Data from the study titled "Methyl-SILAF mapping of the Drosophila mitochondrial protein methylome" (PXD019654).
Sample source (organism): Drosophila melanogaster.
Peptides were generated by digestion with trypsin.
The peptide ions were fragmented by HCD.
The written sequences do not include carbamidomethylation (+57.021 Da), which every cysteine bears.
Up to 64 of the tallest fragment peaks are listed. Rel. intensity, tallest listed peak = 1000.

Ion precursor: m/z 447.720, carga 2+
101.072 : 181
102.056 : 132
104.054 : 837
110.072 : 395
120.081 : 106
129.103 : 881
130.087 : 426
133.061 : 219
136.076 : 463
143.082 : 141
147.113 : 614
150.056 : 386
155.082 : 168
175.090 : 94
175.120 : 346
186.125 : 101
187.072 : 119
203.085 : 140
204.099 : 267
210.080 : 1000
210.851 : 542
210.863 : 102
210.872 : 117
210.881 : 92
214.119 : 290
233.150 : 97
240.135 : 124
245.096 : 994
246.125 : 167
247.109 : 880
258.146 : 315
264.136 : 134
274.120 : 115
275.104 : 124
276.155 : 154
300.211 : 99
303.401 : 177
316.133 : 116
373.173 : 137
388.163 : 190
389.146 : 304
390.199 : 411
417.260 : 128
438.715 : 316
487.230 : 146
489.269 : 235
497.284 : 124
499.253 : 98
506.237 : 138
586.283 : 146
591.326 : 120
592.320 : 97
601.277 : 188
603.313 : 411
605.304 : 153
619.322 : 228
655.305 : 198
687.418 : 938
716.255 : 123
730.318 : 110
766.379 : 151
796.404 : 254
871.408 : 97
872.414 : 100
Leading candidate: QYNVNEK [99%]
Modified residues: none | Formula: C38H59N11O14 | Theoretical neutral mass: 893.4243 Da | Share of listed intensity explained: 37% | Bonds covered: 6 of 6 | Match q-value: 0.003 | Species: Drosophila melanogaster | Observed mass: 893.425 Da
Peak annotations:
y1-H2O+: 129.103
y1+: 147.113
immonium Y: 136.076
y1-NH3+: 130.087
y3+: 390.199
y5+: 603.313
precursor-H2O++: 438.715
y2-H2O+: 258.146
b3-NH3+: 389.146
y4+: 489.269
b3-H2O+: 388.163
b5-H2O+: 601.277
a1+: 101.072
y2+: 276.155
y6+: 766.379
y5-NH3+: 586.283
b4-H2O+: 487.230
y3-NH3+: 373.173
a2+: 264.136
immonium E: 102.056
b2-NH3+: 275.104
b2-H2O+: 274.120
b6-H2O+: 730.318